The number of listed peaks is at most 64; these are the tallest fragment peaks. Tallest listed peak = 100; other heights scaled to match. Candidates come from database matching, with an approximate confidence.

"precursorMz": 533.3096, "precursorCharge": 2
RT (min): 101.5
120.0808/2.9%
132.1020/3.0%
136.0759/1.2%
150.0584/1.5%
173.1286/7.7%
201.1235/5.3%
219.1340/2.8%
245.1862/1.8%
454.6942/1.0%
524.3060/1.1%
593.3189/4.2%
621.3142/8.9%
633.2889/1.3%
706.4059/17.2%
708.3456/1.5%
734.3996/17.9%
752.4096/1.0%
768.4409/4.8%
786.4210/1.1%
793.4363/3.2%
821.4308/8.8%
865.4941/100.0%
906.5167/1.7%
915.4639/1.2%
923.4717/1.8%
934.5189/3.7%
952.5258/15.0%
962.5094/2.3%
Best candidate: ISPGRYFLL - 99%
Modifications: none | Chemical formula: C52H80N12O12 | Explained intensity: 84% | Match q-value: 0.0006 | Species: Homo sapiens | Observed mass: 1064.605 Da
Peaks accounted for:
* 865.4941 = y7
* 734.3996 = internal PGRYFL
* 952.5258 = y8
* 621.3142 = internal PGRYF
* 821.4308 = b7
* 173.1286 = a2
* 201.1235 = b2
* 768.4409 = y6
* 934.5189 = b8
* 793.4363 = a7
* 132.1020 = y1
* 120.0808 = imm(F)
* 245.1862 = y2
* 906.5167 = a8
* 136.0759 = imm(Y)
* 524.3060 = precursor-H2O++

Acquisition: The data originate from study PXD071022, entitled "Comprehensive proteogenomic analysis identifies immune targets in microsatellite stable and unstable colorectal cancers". The origin of the sample is Homo sapiens. Recorded for this sample: material: primary tumor tissue (large intestine); clinical group: colorectal adenocarcinoma; extract: HLA class I peptides (W6/32 immunoprecipitation). The peptides were analyzed without enzymatic digestion. Measurements were performed with Orbitrap Ascend as the instrument.